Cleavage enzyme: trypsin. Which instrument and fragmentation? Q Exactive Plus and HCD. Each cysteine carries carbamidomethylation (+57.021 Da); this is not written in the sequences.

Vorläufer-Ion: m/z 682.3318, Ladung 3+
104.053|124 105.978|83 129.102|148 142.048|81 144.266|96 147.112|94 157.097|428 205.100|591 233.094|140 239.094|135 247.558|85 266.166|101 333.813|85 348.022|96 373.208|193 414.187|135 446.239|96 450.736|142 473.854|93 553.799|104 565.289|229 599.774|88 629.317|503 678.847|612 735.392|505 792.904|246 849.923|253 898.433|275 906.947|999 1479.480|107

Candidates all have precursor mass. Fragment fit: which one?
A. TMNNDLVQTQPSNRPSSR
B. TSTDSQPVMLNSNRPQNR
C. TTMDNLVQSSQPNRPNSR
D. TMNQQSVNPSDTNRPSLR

Pick A, TMNNDLVQTQPSNRPSSR. For the b and y ions, the match counts are 10 for A, 0 for B, 0 for C and 3 for D.

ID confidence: 99%
Marked peaks: 906.947 is y16 2+, 678.847 is y12 2+, 205.100 is a2, 735.392 is y13 2+, 629.317 is y11 2+, 898.433 is y16-NH3 2+, 849.923 is y15 2+, 792.904 is y14 2+, 565.289 is y10 2+, 450.736 is y8 2+, 233.094 is b2, 104.053 is Imm-M, 446.239 is y4